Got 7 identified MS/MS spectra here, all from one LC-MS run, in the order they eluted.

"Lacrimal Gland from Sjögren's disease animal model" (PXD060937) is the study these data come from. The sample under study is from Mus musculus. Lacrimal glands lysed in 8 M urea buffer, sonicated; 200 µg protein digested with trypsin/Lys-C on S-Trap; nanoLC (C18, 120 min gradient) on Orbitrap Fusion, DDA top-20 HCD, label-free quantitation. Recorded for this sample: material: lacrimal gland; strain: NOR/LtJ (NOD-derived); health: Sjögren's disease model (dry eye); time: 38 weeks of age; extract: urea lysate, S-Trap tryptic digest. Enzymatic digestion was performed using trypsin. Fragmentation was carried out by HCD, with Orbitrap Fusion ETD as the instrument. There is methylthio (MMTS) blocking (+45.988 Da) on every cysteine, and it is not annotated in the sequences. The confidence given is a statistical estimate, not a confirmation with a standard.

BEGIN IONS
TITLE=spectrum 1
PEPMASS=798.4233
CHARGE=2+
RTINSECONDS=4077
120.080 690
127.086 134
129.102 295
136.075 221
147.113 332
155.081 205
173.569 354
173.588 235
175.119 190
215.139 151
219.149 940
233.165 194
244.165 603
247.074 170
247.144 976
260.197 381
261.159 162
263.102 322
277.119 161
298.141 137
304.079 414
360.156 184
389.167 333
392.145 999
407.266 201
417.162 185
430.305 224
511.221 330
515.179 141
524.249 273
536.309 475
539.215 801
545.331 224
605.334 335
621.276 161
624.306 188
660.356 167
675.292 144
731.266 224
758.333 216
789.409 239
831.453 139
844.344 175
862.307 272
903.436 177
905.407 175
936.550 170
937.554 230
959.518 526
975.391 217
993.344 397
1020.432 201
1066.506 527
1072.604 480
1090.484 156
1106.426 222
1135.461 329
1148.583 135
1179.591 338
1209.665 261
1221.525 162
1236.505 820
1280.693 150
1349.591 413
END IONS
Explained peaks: 175.119 (y1), 298.141 (b3-H2O), 524.249 (b5), 605.334 (y10++), 789.409 (prec-H2O++), 831.453 (y7), 959.518 (y8), 1072.604 (y9), 1209.665 (y10), 1280.693 (y11)
Peptide call: DTVAHIQEELATLR 90%
Further peaks fit a co-eluting peptide: VFITDDFHDMMPK (2+), giving 147.113 (y1), 244.165 (y2), 247.144 (b2), 621.276 (y5), 758.333 (y6), 905.407 (y7), 1020.432 (y8), 1090.484 (b9), 1135.461 (y9), 1221.525 (b10), 1236.505 (y10), 1349.591 (y11)

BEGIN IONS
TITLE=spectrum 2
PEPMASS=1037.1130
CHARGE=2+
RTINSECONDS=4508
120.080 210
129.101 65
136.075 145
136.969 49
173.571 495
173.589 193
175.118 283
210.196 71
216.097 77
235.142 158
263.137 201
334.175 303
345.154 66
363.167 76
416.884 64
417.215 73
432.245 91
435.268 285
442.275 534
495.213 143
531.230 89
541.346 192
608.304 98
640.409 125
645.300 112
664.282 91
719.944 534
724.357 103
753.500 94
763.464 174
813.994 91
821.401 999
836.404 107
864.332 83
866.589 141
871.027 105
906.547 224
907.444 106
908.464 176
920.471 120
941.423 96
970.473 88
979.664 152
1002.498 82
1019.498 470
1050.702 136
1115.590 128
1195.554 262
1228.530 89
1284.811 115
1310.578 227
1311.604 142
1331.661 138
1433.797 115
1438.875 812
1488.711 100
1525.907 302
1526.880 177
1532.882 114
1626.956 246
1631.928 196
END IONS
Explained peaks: 136.075 (immonium Y), 175.118 (y1), 235.142 (a2), 263.137 (b2), 334.175 (b3), 435.268 (HALL internal), 442.275 (y4), 541.346 (y5), 640.409 (y6), 719.944 (y14++), 753.500 (y7), 763.464 (y15++), 813.994 (y16++), 866.589 (y8), 979.664 (y9), 1050.702 (y10), 1284.811 (y12), 1433.797 (b14), 1438.875 (y14), 1525.907 (y15), 1532.882 (b15), 1626.956 (y16), 1631.928 (b16)
Peptide call: YVALTSPGPHALLLVVPLGR 99%

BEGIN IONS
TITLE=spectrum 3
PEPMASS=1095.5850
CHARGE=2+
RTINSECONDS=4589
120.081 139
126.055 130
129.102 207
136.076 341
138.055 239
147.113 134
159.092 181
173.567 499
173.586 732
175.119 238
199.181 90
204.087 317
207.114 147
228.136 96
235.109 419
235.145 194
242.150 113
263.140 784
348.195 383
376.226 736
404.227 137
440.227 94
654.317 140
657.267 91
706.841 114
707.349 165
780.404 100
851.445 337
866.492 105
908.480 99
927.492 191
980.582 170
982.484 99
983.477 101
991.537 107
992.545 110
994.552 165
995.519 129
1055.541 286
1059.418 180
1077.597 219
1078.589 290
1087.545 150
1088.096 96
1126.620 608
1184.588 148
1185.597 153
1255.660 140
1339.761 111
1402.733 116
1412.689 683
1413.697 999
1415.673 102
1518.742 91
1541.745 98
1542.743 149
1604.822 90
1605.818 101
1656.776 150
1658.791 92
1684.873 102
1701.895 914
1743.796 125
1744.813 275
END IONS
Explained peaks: 120.081 (immonium F), 136.076 (immonium Y), 175.119 (y1), 235.145 (a2), 263.140 (b2), 376.226 (b3), 851.445 (y15++), 1126.620 (y10), 1255.660 (y11), 1402.733 (y12), 1604.822 (y14), 1605.818 (y14 isotope), 1684.873 (y15-NH3), 1701.895 (y15)
Peptide call: YVIIPTTFEPGHTGEFLLR 90%

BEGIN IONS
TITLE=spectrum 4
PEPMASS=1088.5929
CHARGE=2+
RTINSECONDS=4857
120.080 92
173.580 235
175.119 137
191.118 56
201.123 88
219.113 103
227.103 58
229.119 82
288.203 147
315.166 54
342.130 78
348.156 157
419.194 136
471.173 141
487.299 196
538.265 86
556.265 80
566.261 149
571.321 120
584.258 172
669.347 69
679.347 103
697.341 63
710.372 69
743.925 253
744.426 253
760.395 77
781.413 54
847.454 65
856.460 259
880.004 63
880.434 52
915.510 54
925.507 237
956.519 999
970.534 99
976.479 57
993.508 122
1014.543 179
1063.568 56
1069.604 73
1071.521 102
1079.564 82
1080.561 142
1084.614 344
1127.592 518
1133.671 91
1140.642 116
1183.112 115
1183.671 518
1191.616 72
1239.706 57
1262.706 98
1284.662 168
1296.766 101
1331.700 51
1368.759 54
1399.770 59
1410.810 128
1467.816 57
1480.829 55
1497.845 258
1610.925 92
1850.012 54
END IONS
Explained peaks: 120.080 (immonium F), 175.119 (y1), 191.118 (a2), 201.123 (LS internal), 219.113 (b2), 229.119 (DI internal), 315.166 (LSN internal), 348.156 (b3), 419.194 (b4), 487.299 (y4), 538.265 (a5), 566.261 (b5), 679.347 (b6), 760.395 (y7), 956.519 (y9), 970.534 (y18-H2O++), 976.479 (b9-NH3), 993.508 (b9), 1084.614 (y10), 1183.671 (y11), 1296.766 (y12), 1399.770 (b13-NH3), 1410.810 (y13), 1497.845 (y14), 1610.925 (y15)
Peptide call: AFEAFLSNIVKPVASDIQAR 99%

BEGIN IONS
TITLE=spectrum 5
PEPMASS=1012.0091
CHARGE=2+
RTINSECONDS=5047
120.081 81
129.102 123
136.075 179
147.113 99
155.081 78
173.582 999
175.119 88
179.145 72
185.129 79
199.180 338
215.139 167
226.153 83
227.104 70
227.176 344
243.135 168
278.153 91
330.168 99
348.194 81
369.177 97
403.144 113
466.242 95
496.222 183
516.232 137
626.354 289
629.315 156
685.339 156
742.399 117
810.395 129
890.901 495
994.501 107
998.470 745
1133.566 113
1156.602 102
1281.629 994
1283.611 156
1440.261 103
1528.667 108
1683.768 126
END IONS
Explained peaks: 129.102 (y1-H2O), 136.075 (immonium Y), 147.113 (y1), 199.180 (a2), 227.104 (EP internal), 227.176 (b2), 330.168 (IDT internal), 403.144 (DTGE internal), 496.222 (y4), 742.399 (b7), 998.470 (y8), 1281.629 (y11), 1683.768 (y15)
Peptide call: ILIDTGEPSVPEYISCLK 90%

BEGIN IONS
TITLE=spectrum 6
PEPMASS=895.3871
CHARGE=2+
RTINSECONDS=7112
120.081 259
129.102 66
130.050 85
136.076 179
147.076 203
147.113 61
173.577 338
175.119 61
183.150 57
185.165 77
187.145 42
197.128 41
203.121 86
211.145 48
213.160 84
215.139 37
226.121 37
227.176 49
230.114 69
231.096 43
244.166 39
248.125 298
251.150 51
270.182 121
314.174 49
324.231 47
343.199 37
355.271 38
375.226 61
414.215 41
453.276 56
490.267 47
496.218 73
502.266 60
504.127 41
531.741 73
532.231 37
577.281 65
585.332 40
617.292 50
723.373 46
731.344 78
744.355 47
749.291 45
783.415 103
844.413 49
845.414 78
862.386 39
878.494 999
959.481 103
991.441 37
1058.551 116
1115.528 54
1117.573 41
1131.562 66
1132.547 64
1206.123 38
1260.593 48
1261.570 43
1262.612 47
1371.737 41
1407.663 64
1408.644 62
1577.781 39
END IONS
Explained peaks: 120.081 (immonium F), 130.050 (y1-NH3), 147.076 (y1), 230.114 (y2-H2O), 231.096 (y2-NH3), 248.125 (y2), 314.174 (LEA internal), 324.231 (PLL internal), 343.199 (y3-H2O), 453.276 (PLLE internal), 490.267 (y4-H2O), 749.291 (b7), 862.386 (b8), 991.441 (b9), 1407.663 (y13-H2O), 1408.644 (y13-NH3)
Peptide call: QCSSSPLLEACAFLTQ 90%

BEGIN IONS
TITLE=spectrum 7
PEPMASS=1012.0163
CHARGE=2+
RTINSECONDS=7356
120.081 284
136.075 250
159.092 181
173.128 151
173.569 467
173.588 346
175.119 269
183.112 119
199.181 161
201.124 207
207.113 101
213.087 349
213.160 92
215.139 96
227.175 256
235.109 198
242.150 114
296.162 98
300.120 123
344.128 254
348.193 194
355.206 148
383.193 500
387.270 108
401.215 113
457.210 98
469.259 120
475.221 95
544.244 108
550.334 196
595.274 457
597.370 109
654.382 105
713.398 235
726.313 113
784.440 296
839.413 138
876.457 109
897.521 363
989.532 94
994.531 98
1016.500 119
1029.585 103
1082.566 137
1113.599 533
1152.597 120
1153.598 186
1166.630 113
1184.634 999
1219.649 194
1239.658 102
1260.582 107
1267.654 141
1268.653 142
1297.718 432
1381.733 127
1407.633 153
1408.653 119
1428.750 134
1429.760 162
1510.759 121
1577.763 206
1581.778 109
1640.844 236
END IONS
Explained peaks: 136.075 (immonium Y), 173.128 (LS-CO internal), 175.119 (y1), 183.112 (LS-H2O internal), 201.124 (LS internal), 207.113 (AY-CO internal), 213.087 (PD internal), 213.160 (LV internal), 235.109 (AY internal), 296.162 (b3), 300.120 (SPD internal), 344.128 (PDM internal), 348.193 (LAY internal), 383.193 (b4), 387.270 (y3), 457.210 (PDML internal), 550.334 (y4), 595.274 (b6), 713.398 (y5), 726.313 (b7), 784.440 (y6), 897.521 (y7), 994.531 (y8-H2O), 1113.599 (y9), 1166.630 (y10-H2O), 1184.634 (y10), 1297.718 (y11), 1428.750 (y12), 1429.760 (y12 isotope), 1640.844 (y14)
Peptide call: [-17.0265]-QALSPDMLATDLAYYLVR 99%